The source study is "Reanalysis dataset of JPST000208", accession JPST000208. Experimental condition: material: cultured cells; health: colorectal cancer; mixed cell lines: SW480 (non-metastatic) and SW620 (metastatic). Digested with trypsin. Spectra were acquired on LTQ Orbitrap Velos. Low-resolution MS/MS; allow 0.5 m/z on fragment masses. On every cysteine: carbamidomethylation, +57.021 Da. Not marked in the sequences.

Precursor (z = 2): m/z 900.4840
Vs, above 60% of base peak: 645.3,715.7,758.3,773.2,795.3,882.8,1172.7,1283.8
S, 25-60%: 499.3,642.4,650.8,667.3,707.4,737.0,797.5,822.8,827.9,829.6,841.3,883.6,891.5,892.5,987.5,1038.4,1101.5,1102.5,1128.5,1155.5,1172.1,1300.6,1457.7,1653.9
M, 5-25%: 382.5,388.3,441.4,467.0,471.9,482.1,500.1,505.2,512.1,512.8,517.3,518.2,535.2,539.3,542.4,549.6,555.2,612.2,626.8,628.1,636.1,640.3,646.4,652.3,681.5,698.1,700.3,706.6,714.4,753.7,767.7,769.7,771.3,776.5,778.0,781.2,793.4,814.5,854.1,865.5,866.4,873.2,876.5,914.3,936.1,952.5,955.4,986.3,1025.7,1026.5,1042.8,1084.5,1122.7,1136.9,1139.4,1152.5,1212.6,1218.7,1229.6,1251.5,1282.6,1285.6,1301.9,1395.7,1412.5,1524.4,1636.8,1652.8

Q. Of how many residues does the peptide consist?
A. 17 residues in total.

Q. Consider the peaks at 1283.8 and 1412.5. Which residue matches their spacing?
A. The gap is 128.7, which matches glutamate (E), residue mass 129.0.

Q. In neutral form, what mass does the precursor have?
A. 1798.953 Da, calculated as (m/z − 1.00728) × 2.

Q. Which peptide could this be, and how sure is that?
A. GVVDEQANSAALKEQLK - secure, 99%

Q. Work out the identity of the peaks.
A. [(388.3, "y3+"), (517.3, "y4+"), (645.3, "y5+"), (758.3, "y6+"), (829.6, "y7+"), (987.5, "y9+"), (1101.5, "y10+"), (1172.7, "y11+"), (1300.6, "y12+"), (650.8, "y12++"), (715.7, "y13++"), (773.2, "y14++"), (822.8, "y15++"), (628.1, "b6+"), (1155.5, "b12+"), (1283.8, "b13+"), (642.4, "b13++"), (1412.5, "b14+"), (1653.9, "b16+"), (499.3, "y4-H2O+"), (1084.5, "y10-NH3+"), (482.1, "b5-H2O+"), (795.3, "b8-H2O+"), (1395.7, "b14-NH3+"), (1636.8, "b16-NH3+"), (891.5, "precursor-H2O++"), (646.4, "y5+ isotope"), (1102.5, "y10+ isotope")]

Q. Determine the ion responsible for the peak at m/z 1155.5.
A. Ion b12+ is the peak at m/z 1155.5: the first 12 residues (GVVDEQANSAAL), charge 1+.